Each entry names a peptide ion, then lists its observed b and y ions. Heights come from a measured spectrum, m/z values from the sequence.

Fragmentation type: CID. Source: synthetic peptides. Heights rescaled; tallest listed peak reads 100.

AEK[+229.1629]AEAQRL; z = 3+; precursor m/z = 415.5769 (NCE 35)
- 201.087(29%) "b2+"
- 244.153(2%) "y4++"
- 279.676(50%) "b3++"
- 288.203(6%) "y2+"
- 308.674(2%) "y5++"
- 315.195(24%) "b4++"
- 344.193(12%) "y6++"
- 379.716(49%) "b5++"
- 479.264(4%) "b7++"
- 487.299(100%) "y4+"
- 522.822(62%) "y7++"
- 557.314(5%) "b8++"
- 558.345(33%) "b3+"
- 587.343(6%) "y8++"
- 616.341(37%) "y5+"
- 629.382(9%) "b4+"
- 687.378(12%) "y6+"

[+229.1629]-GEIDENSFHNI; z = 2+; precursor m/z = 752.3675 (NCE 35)
- 383.204(7%) "y3+"
- 416.234(2%) "b2+"
- 488.212(2%) "y8++"
- 529.318(2%) "b3+"
- 530.272(2%) "y4+"
- 617.304(2%) "y5+"
- 629.799(43%) "b9++"
- 644.345(13%) "b4+"
- 686.820(100%) "b10++"
- 731.347(4%) "y6+"
- 773.388(4%) "b5+"
- 860.390(5%) "y7+"
- 887.431(6%) "b6+"
- 974.463(7%) "b7+"
- 975.417(4%) "y8+"
- 1121.531(26%) "b8+"
- 1258.590(3%) "b9+"

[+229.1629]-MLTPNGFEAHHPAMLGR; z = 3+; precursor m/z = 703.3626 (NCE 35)
- 322.681(2%) "y6++"
- 345.224(2%) "y3+"
- 361.211(2%) "b1+"
- 391.211(5%) "y7++"
- 459.740(4%) "y8++"
- 474.295(4%) "b2+"
- 476.265(4%) "y4+"
- 547.302(4%) "y5+"
- 575.342(15%) "b3+"
- 633.314(2%) "y11++"
- 644.355(100%) "y6+"
- 661.825(4%) "y12++"
- 664.337(38%) "b10++"
- 672.395(3%) "b4+"
- 718.846(21%) "y13++"
- 732.866(34%) "b11++"
- 767.373(6%) "y14++"
- 781.414(41%) "y7+"
- 786.438(4%) "b5+"
- 816.911(2%) "b13++"
- 817.896(4%) "y15++"
- 843.460(9%) "b6+"
- 874.438(3%) "y16++"
- 882.432(3%) "b14++"
- 918.473(11%) "y8+"
- 938.974(4%) "b15++"
- 967.484(5%) "b16++"
- 989.510(5%) "y9+"
- 990.528(5%) "b7+"
- 1118.552(3%) "y10+"
- 1119.571(11%) "b8+"
- 1190.608(26%) "b9+"
- 1327.667(6%) "b10+"

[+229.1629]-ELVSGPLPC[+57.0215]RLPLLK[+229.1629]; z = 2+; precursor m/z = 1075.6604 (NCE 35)
- 359.213(21%) "b1+"
- 376.276(41%) "y1+"
- 472.297(32%) "b2+"
- 489.360(15%) "y2+"
- 564.860(1%) "y7++"
- 571.365(31%) "b3+"
- 602.444(14%) "y3+"
- 613.386(3%) "y8++"
- 658.397(30%) "b4+"
- 669.928(13%) "y9++"
- 699.497(49%) "y4+"
- 715.419(20%) "b5+"
- 718.455(11%) "y10++"
- 726.416(8%) "b11++"
- 746.965(20%) "y11++"
- 774.942(4%) "b12++"
- 790.481(16%) "y12++"
- 812.581(23%) "y5+"
- 831.484(28%) "b13++"
- 840.016(8%) "y13++"
- 888.026(33%) "b14++"
- 896.558(100%) "y14++"
- 925.556(32%) "b7+"
- 968.682(49%) "y6+"
- 1022.608(94%) "b8+"
- 1128.712(3%) "y7+"
- 1182.639(9%) "b9+"
- 1225.765(44%) "y8+"
- 1338.849(21%) "y9+"
- 1435.902(37%) "y10+"
- 1451.824(27%) "b11+"
- 1492.923(32%) "y11+"
- 1548.877(2%) "b12+"
- 1579.956(52%) "y12+"
- 1661.961(18%) "b13+"
- 1679.024(18%) "y13+"
- 1775.045(50%) "b14+"
- 1792.108(12%) "y14+"

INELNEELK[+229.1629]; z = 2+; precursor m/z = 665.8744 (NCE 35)
- 228.134(9%) "b2+"
- 357.177(31%) "b3+"
- 376.276(100%) "y1+"
- 470.261(17%) "b4+"
- 487.790(2%) "y6++"
- 489.360(86%) "y2+"
- 552.311(12%) "y7++"
- 584.304(14%) "b5+"
- 609.332(11%) "y8++"
- 618.402(71%) "y3+"
- 713.346(14%) "b6+"
- 747.445(47%) "y4+"
- 842.389(17%) "b7+"
- 861.488(82%) "y5+"
- 955.473(18%) "b8+"
- 974.572(27%) "y6+"
- 1103.615(12%) "y7+"

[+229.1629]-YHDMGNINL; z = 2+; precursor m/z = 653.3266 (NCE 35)
- 246.145(3%) "y2+"
- 359.229(1%) "y3+"
- 474.216(34%) "b6++"
- 530.292(33%) "y5+"
- 587.779(100%) "b8++"
- 776.360(6%) "y7+"
- 833.381(2%) "b5+"
- 947.424(5%) "b6+"
- 1060.508(11%) "b7+"

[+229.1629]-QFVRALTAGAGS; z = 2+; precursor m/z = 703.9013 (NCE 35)
- 358.229(17%) "b1+"
- 362.167(1%) "y5+"
- 402.222(2%) "y9++"
- 463.215(3%) "y6+"
- 472.798(8%) "b6++"
- 505.297(17%) "b2+"
- 523.321(11%) "b7++"
- 558.840(19%) "b8++"
- 576.299(3%) "y7+"
- 587.351(58%) "b9++"
- 604.366(12%) "b3+"
- 622.869(80%) "b10++"
- 647.336(3%) "y8+"
- 651.380(100%) "b11++"
- 760.467(5%) "b4+"
- 803.437(9%) "y9+"
- 831.504(2%) "b5+"
- 902.505(11%) "y10+"
- 944.588(12%) "b6+"
- 1045.636(6%) "b7+"
- 1049.574(23%) "y11+"
- 1116.673(5%) "b8+"
- 1173.694(4%) "b9+"
- 1244.731(3%) "b10+"

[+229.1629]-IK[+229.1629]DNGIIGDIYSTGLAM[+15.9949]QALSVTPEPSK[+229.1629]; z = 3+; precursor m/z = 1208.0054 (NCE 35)
- 376.276(10%) "y1+"
- 408.273(3%) "b3++"
- 444.255(3%) "y6++"
- 463.308(2%) "y2+"
- 465.295(2%) "b4++"
- 550.347(3%) "b6++"
- 560.361(42%) "y3+"
- 606.889(3%) "b7++"
- 635.400(2%) "b8++"
- 689.403(5%) "y4+"
- 692.914(14%) "b9++"
- 700.512(3%) "b2+"
- 749.456(7%) "b10++"
- 766.913(4%) "y12++"
- 786.456(97%) "y5+"
- 802.432(3%) "y13++"
- 815.539(14%) "b3+"
- 830.987(2%) "b11++"
- 858.974(2%) "y14++"
- 874.503(3%) "b12++"
- 887.504(100%) "y6+"
- 925.027(2%) "b13++"
- 929.582(5%) "b4+"
- 938.008(2%) "y16++"
- 953.538(9%) "b14++"
- 981.524(5%) "y17++"
- 986.572(27%) "y7+"
- 1010.080(7%) "b15++"
- 1045.599(27%) "b16++"
- 1063.056(2%) "y18++"
- 1073.604(55%) "y8+"
- 1099.688(7%) "b6+"
- 1119.116(16%) "b17++"
- 1183.146(15%) "b18++"
- 1186.688(79%) "y9+"
- 1212.772(2%) "b7+"
- 1218.664(18%) "b19++"
- 1257.725(10%) "y10+"
- 1262.164(4%) "y22++"
- 1269.793(4%) "b8+"
- 1275.206(73%) "b20++"
- 1318.706(26%) "y23++"
- 1347.217(2%) "y24++"
- 1368.256(51%) "b22++"
- 1384.820(11%) "b9+"
- 1385.784(12%) "y11+"
- 1404.239(5%) "y25++"
- 1418.780(95%) "b23++"
- 1467.307(3%) "b24++"
- 1497.904(10%) "b10+"
- 1531.828(26%) "b25++"
- 1532.819(23%) "y12+"
- 1580.354(8%) "b26++"
- 1603.856(5%) "y13+"
- 1623.870(5%) "b27++"
- 1660.967(1%) "b11+"
- 1748.000(3%) "b12+"
- 1773.962(3%) "y15+"
- 1849.047(4%) "b13+"
- 1906.069(2%) "b14+"

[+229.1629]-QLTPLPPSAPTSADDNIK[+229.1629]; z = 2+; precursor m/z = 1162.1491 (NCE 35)
- 358.229(12%) "b1+"
- 376.276(5%) "y1+"
- 471.313(18%) "b2+"
- 489.360(3%) "y2+"
- 572.361(46%) "b3+"
- 603.403(22%) "y3+"
- 669.413(3%) "b4+"
- 718.430(17%) "y4+"
- 771.404(29%) "y13++"
- 782.497(68%) "b5+"
- 833.457(5%) "y5+"
- 876.472(2%) "y15++"
- 879.550(2%) "b6+"
- 904.494(4%) "y6+"
- 926.996(2%) "y16++"
- 983.538(1%) "y17++"
- 991.526(5%) "y7+"
- 1063.635(6%) "b8+"
- 1092.573(1%) "y8+"
- 1134.672(12%) "b9+"
- 1189.626(32%) "y9+"
- 1260.663(9%) "y10+"
- 1332.772(1%) "b11+"
- 1347.695(15%) "y11+"
- 1444.748(11%) "y12+"
- 1490.842(2%) "b13+"
- 1541.801(100%) "y13+"
- 1605.869(7%) "b14+"
- 1654.885(2%) "y14+"
- 1720.896(9%) "b15+"
- 1751.938(37%) "y15+"
- 1834.938(2%) "b16+"
- 1852.985(6%) "y16+"
- 1948.022(3%) "b17+"
- 1966.069(3%) "y17+"